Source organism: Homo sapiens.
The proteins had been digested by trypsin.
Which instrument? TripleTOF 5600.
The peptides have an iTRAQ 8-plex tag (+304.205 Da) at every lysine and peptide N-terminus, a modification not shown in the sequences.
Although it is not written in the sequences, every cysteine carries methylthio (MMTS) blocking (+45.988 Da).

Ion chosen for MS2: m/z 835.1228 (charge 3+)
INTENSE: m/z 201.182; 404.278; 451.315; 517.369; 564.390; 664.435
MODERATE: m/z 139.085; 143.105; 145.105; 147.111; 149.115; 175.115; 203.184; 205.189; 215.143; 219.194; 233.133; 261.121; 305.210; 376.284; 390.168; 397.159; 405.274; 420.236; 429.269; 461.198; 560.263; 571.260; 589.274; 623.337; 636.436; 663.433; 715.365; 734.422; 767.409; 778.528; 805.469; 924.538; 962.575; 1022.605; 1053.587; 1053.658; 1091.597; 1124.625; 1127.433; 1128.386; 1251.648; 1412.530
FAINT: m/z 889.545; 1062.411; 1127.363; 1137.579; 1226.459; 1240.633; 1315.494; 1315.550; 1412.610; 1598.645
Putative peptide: VIFPYEAQNDDELTIK
Posterior probability: 0.99
Mods: only the fixed ones; Formula: C100[13C]14H179N25[15N]2O35; Intensity explained: 55%; Bonds covered: 11 of 15; Species: Homo sapiens; Observed mass: 2502.347 Da; Residues whose order the peaks leave open: P4-Y5, N9-D10, D11-E12, L13-T14
Peak labels:
- internal-PY, 261.121
- cleaved tag, 305.210
- a1, 376.284
- b1, 404.278
- y1, 451.315
- internal-PYEA, 461.198
- b2, 517.369
- y2, 564.390
- a3, 636.436
- b3, 664.435
- y4, 778.528
- b5, 924.538
- y6, 1022.605
- b6, 1053.587
- b7, 1124.625
- y8, 1251.648